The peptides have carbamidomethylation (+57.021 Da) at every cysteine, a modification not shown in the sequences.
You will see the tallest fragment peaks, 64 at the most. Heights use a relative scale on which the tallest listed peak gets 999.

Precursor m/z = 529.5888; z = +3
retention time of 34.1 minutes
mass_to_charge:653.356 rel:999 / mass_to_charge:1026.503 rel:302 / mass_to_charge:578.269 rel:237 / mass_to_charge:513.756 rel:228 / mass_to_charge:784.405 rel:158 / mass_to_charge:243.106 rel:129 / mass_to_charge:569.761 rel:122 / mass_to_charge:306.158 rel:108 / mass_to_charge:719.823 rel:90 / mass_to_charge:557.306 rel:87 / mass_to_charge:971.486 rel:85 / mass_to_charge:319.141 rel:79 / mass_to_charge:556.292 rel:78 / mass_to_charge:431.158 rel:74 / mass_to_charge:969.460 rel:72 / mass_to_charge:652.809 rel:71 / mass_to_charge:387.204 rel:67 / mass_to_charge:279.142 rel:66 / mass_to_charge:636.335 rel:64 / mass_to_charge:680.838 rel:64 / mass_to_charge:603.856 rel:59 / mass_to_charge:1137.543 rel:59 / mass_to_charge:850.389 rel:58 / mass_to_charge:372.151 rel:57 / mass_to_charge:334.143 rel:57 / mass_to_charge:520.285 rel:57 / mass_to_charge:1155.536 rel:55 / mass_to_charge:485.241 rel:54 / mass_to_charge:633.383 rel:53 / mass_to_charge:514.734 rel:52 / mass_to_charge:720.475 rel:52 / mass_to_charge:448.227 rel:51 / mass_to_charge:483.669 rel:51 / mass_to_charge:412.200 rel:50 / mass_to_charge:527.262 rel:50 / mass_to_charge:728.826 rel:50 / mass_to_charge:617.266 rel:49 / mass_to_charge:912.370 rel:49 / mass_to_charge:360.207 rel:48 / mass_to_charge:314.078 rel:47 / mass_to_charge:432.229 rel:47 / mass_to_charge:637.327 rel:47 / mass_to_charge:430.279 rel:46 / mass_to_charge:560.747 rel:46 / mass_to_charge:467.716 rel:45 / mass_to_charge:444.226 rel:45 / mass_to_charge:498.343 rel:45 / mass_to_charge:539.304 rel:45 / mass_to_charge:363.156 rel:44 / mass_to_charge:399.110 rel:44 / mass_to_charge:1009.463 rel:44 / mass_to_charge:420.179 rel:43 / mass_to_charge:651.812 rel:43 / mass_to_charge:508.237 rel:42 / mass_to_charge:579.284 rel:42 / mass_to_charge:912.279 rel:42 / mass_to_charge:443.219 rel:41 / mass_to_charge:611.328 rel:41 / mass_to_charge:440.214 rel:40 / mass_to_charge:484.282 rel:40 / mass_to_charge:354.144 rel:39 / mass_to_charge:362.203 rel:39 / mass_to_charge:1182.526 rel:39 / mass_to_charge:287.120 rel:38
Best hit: INGFEGGQMPLHMR (almost certain)
PTMs: none
Molecular formula: C68H107N21O19S2
Theoretical neutral mass: 1585.7494 Da
Mass error: -3.0 ppm
Cleavages seen: 9 of 13
Source protein: Large ribosomal subunit protein uL15 (rplO, B8H4F3)
Species: Caulobacter vibrioides
Precursor neutral mass: 1585.745 Da
Peptide ends: one end was not made by the enzyme
Order not fixed by the main ion series: I1-G3, G7-Q8, M13-R14
Peak annotations:
mass_to_charge:653.356 rel:999 ion:y5 / mass_to_charge:1026.503 rel:302 ion:y9 / mass_to_charge:578.269 rel:237 ion:y10(2+) / mass_to_charge:513.756 rel:228 ion:y9(2+) / mass_to_charge:784.405 rel:158 ion:y6 / mass_to_charge:243.106 rel:129 ion:none / mass_to_charge:569.761 rel:122 ion:y10-NH3(2+) / mass_to_charge:306.158 rel:108 ion:y2 / mass_to_charge:719.823 rel:90 ion:none / mass_to_charge:557.306 rel:87 ion:none / mass_to_charge:971.486 rel:85 ion:none / mass_to_charge:319.141 rel:79 ion:internal-NGF / mass_to_charge:556.292 rel:78 ion:y4 / mass_to_charge:431.158 rel:74 ion:none / mass_to_charge:969.460 rel:72 ion:y8 / mass_to_charge:652.809 rel:71 ion:none / mass_to_charge:387.204 rel:67 ion:none / mass_to_charge:279.142 rel:66 ion:none / mass_to_charge:636.335 rel:64 ion:y5-NH3 / mass_to_charge:680.838 rel:64 ion:none / mass_to_charge:603.856 rel:59 ion:none / mass_to_charge:1137.543 rel:59 ion:y10-H2O / mass_to_charge:850.389 rel:58 ion:none / mass_to_charge:372.151 rel:57 ion:internal-EGGQ / mass_to_charge:334.143 rel:57 ion:internal-GFE / mass_to_charge:520.285 rel:57 ion:none / mass_to_charge:1155.536 rel:55 ion:y10 / mass_to_charge:485.241 rel:54 ion:y8(2+) / mass_to_charge:633.383 rel:53 ion:none / mass_to_charge:514.734 rel:52 ion:none / mass_to_charge:720.475 rel:52 ion:none / mass_to_charge:448.227 rel:51 ion:none / mass_to_charge:483.669 rel:51 ion:none / mass_to_charge:412.200 rel:50 ion:none / mass_to_charge:527.262 rel:50 ion:none / mass_to_charge:728.826 rel:50 ion:y13-NH3(2+) / mass_to_charge:617.266 rel:49 ion:none / mass_to_charge:912.370 rel:49 ion:none / mass_to_charge:360.207 rel:48 ion:none / mass_to_charge:314.078 rel:47 ion:none / mass_to_charge:432.229 rel:47 ion:b4 / mass_to_charge:637.327 rel:47 ion:none / mass_to_charge:430.279 rel:46 ion:none / mass_to_charge:560.747 rel:46 ion:none / mass_to_charge:467.716 rel:45 ion:none / mass_to_charge:444.226 rel:45 ion:none / mass_to_charge:498.343 rel:45 ion:none / mass_to_charge:539.304 rel:45 ion:none / mass_to_charge:363.156 rel:44 ion:none / mass_to_charge:399.110 rel:44 ion:none / mass_to_charge:1009.463 rel:44 ion:y9-NH3 / mass_to_charge:420.179 rel:43 ion:none / mass_to_charge:651.812 rel:43 ion:y11(2+) / mass_to_charge:508.237 rel:42 ion:none / mass_to_charge:579.284 rel:42 ion:none / mass_to_charge:912.279 rel:42 ion:none / mass_to_charge:443.219 rel:41 ion:y3 / mass_to_charge:611.328 rel:41 ion:none / mass_to_charge:440.214 rel:40 ion:none / mass_to_charge:484.282 rel:40 ion:none / mass_to_charge:354.144 rel:39 ion:none / mass_to_charge:362.203 rel:39 ion:none / mass_to_charge:1182.526 rel:39 ion:none / mass_to_charge:287.120 rel:38 ion:none

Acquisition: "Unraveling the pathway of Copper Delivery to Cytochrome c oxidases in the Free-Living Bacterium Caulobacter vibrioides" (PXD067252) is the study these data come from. Origin (species): Caulobacter vibrioides NA1000. Sample details: strain: NA1000; material: whole cells. Protein cleavage by trypsin. The measurements were made on timsTOF Pro.